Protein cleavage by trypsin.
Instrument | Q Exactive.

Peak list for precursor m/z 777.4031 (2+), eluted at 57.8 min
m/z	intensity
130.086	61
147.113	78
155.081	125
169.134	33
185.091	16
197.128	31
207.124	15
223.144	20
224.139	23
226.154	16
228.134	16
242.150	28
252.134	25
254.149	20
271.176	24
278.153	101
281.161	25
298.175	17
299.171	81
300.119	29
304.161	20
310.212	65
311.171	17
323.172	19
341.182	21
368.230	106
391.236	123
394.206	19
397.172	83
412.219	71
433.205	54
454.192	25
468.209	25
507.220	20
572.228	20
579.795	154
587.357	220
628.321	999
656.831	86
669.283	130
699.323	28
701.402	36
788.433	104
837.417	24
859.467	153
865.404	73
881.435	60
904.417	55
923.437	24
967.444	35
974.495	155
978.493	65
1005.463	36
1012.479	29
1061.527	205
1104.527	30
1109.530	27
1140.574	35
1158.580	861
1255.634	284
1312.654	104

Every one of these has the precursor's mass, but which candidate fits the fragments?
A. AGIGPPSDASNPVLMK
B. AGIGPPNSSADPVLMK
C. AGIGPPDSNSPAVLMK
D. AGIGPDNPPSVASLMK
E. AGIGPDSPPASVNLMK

Option A. Tally of matched b and y ions: 18 for A, 14 for B, 13 for C, 11 for D and 12 for E.

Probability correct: 99%
Peaks accounted for:
147.11: y1
278.15: y2
391.24: y3
587.36: y5
701.40: y6
788.43: y7
859.47: y8
974.50: y9
1061.53: y10
1158.58: y11
579.80: y11++
1255.63: y12
628.32: y12++
1312.65: y13
656.83: y13++
242.15: b3
299.17: b4
967.44: b11
130.09: y1-NH3
1140.57: y11-H2O
224.14: b3-H2O
281.16: b4-H2O
271.18: a4
155.08: internal-GP
169.13: internal-PV-CO
185.09: internal-PS
197.13: internal-PV
228.13: internal-GIG
252.13: internal-GPP
300.12: internal-PSD
310.21: internal-PVL
311.17: internal-NPV
397.17: internal-PPSD
468.21: internal-PPSDA
572.23: internal-PSDASN